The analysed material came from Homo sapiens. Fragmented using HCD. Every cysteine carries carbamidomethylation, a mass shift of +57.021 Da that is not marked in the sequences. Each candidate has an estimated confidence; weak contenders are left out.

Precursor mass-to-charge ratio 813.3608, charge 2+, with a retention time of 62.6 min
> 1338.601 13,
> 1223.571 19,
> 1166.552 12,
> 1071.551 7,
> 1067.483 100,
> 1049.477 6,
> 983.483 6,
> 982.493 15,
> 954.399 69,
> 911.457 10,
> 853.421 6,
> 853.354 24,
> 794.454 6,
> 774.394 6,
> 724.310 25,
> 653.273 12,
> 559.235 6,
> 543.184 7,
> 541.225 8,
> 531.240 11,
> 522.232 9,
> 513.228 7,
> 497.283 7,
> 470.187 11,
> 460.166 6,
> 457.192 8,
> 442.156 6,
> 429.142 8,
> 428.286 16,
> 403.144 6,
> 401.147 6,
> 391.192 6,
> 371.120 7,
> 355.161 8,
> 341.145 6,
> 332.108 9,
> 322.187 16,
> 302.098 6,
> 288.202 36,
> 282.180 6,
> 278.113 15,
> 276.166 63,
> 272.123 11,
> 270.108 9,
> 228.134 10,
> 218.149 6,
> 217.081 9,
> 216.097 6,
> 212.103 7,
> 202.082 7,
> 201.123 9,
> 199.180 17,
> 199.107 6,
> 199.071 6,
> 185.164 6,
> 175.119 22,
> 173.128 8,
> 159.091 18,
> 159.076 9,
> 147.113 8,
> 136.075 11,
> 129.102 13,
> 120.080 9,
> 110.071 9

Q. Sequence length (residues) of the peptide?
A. Residue count: 15.

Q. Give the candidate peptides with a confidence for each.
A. ASEDGVLTEAMMDTR
Confidence: firm

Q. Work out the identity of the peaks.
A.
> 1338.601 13 [y12],
> 1223.571 19 [y11],
> 1166.552 12 [y10],
> 1071.551 7 [?],
> 1067.483 100 [y9],
> 1049.477 6 [y9-H2O],
> 983.483 6 [?],
> 982.493 15 [?],
> 954.399 69 [y8],
> 911.457 10 [?],
> 853.421 6 [?],
> 853.354 24 [y7],
> 794.454 6 [?],
> 774.394 6 [?],
> 724.310 25 [y6],
> 653.273 12 [y5],
> 559.235 6 [b6],
> 543.184 7 [?],
> 541.225 8 [b6-H2O],
> 531.240 11 [a6],
> 522.232 9 [y4],
> 513.228 7 [?],
> 497.283 7 [?],
> 470.187 11 [?],
> 460.166 6 [b5],
> 457.192 8 [?],
> 442.156 6 [b5-H2O],
> 429.142 8 [?],
> 428.286 16 [?],
> 403.144 6 [b4],
> 401.147 6 [?],
> 391.192 6 [y3],
> 371.120 7 [?],
> 355.161 8 [?],
> 341.145 6 [?],
> 332.108 9 [internal SED],
> 322.187 16 [?],
> 302.098 6 [internal EDG],
> 288.202 36 [?],
> 282.180 6 [?],
> 278.113 15 [?],
> 276.166 63 [y2],
> 272.123 11 [internal DGV],
> 270.108 9 [b3-H2O],
> 228.134 10 [?],
> 218.149 6 [?],
> 217.081 9 [internal SE],
> 216.097 6 [?],
> 212.103 7 [?],
> 202.082 7 [?],
> 201.123 9 [?],
> 199.180 17 [?],
> 199.107 6 [?],
> 199.071 6 [internal SE-H2O],
> 185.164 6 [?],
> 175.119 22 [y1],
> 173.128 8 [?],
> 159.091 18 [?],
> 159.076 9 [b2],
> 147.113 8 [?],
> 136.075 11 [?],
> 129.102 13 [?],
> 120.080 9 [?],
> 110.071 9 [?]

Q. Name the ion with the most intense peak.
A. It is y9 at m/z 1067.483: the last 9 residues (LTEAMMDTR), charge 1+.

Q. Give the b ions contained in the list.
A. b2, b4, b5 and b6.